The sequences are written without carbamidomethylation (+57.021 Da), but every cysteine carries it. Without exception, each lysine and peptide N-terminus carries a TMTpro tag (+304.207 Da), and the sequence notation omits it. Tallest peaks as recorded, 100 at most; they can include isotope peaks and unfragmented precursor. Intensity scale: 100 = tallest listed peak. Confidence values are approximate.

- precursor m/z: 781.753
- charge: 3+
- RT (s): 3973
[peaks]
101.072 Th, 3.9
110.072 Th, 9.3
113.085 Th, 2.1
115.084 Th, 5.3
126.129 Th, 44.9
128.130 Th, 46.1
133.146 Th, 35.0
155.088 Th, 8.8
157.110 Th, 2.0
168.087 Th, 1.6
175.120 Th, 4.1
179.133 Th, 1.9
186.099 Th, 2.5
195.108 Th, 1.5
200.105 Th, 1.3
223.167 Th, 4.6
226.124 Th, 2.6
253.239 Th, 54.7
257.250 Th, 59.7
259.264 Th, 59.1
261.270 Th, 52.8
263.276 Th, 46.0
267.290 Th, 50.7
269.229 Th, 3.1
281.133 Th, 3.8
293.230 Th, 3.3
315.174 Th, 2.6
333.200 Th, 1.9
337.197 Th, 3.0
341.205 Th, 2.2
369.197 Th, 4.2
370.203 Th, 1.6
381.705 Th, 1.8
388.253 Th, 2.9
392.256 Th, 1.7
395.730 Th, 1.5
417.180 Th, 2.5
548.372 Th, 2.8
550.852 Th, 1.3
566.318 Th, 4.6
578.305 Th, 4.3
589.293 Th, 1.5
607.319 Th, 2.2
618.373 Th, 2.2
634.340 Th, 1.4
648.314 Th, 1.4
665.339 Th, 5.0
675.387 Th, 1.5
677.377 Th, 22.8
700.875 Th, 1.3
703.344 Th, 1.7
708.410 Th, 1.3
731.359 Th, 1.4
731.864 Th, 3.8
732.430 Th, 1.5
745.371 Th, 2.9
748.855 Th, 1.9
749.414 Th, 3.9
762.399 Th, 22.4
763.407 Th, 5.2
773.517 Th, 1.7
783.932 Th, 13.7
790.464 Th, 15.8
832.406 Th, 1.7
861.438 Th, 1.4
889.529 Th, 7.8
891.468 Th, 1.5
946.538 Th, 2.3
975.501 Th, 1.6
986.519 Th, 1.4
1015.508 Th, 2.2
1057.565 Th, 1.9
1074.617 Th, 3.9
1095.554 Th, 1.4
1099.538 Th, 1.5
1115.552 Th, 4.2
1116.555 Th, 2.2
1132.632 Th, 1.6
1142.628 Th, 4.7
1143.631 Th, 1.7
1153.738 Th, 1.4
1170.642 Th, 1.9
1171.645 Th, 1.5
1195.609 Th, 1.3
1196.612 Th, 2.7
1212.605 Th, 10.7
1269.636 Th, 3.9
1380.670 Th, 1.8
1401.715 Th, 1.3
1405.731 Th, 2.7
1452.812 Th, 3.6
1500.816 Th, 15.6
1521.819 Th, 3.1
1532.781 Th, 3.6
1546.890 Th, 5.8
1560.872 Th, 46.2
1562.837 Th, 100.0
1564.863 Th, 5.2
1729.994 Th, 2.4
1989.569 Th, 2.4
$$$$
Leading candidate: GSEVLVGQGPPQQPPQQHR [secure]
Chemical formula: C95[13C]7H164N30[15N]2O31 | Calculated monoisotopic mass: 2342.2416 Da | Share of listed intensity explained: 29% | Cleavages seen: 11 of 18
Peaks accounted for: 101.072 (imm(Q)); 110.072 (imm(H)); 126.129 (tag reporter); 128.130 (tag reporter); 133.146 (tag reporter); 175.120 (y1); 381.705 (y6(2+)); 578.305 (b3); 648.314 (y5-17); 665.339 (y5); 677.377 (b4); 745.371 (y6-17); 762.399 (y6); 763.407 (y6 iso1); 790.464 (b5); 889.529 (b6); 946.538 (b7); 1057.565 (b8-17); 1074.617 (b8); 1115.552 (y9); 1116.555 (y9 iso1); 1195.609 (y10-17); 1212.605 (y10); 1269.636 (y11); 1380.670 (y12-17)

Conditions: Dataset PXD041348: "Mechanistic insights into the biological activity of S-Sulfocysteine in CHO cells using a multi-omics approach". organism=Cricetulus griseus. The peptides result from digestion with trypsin. Instrument for these spectra: timsTOF Pro.